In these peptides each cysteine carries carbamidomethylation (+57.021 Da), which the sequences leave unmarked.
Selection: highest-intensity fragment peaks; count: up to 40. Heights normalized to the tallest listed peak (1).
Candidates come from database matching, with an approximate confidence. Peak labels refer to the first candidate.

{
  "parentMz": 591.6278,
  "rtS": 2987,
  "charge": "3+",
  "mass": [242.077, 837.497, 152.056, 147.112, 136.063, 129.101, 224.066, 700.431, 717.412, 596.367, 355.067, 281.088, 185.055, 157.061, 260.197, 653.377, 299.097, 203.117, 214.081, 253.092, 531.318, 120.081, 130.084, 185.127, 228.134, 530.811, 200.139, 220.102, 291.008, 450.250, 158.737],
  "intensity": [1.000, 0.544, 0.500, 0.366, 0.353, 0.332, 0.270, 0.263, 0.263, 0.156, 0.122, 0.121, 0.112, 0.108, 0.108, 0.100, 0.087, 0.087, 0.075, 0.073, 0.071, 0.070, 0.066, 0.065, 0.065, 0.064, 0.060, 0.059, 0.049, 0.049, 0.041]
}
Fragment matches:
147.11  y1
260.20  y2
700.43  y6
837.50  y7
596.37  y10++
653.38  y11++
717.41  y13++
129.10  y1-H2O
531.32  y9-NH3++
185.06  b2-H3PO4
242.08  b3-H3PO4
299.10  b4-H3PO4
200.14  int NI-CO
228.13  int NI
Match: S[Phospho]DGGANIQLHAQQLLK [0.99]
Formula: C72H122N23O27P | Monoisotopic mass: 1771.8618 Da | Cleavages seen: 7 of 15 | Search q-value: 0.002 | Source protein: Serine/threonine-protein kinase SIK3 (SIK3, Q9Y2K2) | Residues: 551-566 | Taxon: Homo sapiens | Termini: one end was not made by the enzyme | Residues the ladder does not order: S1-G3, G4-A5, I7-L9, A11-L14

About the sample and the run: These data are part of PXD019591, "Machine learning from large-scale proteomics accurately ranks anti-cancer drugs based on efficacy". Taxonomy: Homo sapiens. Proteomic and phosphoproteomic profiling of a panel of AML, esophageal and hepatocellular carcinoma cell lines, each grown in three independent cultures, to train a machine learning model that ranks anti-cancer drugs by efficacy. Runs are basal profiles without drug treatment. The sample: material: cancer cell line. Proteins were subjected to digestion with trypsin. Instrument: Q Exactive Plus.